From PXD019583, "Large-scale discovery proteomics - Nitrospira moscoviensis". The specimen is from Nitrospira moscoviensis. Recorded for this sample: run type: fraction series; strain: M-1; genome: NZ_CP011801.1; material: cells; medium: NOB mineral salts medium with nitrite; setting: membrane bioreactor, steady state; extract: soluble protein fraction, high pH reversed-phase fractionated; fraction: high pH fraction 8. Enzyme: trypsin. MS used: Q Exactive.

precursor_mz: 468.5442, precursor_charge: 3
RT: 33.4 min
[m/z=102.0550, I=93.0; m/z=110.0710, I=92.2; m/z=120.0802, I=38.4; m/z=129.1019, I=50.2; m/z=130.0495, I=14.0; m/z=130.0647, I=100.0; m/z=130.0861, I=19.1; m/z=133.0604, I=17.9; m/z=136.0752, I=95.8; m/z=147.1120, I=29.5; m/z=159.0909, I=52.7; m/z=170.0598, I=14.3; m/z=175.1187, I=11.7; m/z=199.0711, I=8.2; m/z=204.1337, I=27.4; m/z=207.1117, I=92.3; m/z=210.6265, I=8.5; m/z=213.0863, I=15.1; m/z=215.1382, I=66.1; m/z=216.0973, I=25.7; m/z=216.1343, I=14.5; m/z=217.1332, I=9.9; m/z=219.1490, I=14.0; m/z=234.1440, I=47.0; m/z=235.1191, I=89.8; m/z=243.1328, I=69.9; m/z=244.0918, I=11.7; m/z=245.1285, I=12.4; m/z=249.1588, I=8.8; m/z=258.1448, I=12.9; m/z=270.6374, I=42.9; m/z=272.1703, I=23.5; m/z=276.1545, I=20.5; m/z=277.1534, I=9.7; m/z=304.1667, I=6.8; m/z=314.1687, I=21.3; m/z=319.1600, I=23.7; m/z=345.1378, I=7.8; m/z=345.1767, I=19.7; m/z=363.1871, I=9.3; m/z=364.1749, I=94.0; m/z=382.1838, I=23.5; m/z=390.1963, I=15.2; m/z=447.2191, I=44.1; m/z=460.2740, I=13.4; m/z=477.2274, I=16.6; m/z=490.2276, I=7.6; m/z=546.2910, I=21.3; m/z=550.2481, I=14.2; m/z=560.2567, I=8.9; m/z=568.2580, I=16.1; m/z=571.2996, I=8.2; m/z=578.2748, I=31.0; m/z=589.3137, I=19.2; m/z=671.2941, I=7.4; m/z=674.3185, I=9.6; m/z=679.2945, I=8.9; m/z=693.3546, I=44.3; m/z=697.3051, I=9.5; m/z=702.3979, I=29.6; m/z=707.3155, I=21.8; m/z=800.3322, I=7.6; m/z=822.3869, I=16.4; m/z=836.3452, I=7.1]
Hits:
* HPFWEETNESK	99%
Calculated mass: 1402.6153 Da | Mass error: -3.3 ppm | Bond coverage: 9 of 10 | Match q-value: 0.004 | Precursor neutral mass: 1402.611 Da | Order not fixed by the main ion series: H1-P2
Peak assignments: 364.1749 (b3-H2O); 102.0550 (Imm-E); 110.0710 (Imm-H); 235.1191 (b2); 159.0909 (Imm-W); 129.1019 (y1-H2O); 234.1440 (y2); 120.0802 (Imm-F); 578.2748 (y5); 147.1120 (y1); 382.1838 (b3); 707.3155 (y6); 345.1767 (y3-H2O); 130.0861 (y1-NH3); 477.2274 (y4); 568.2580 (b4); 216.1343 (y2-H2O); 550.2481 (b4-H2O); 697.3051 (b5); 363.1871 (y3); 679.2945 (b5-H2O); 345.1378 (int(ETN))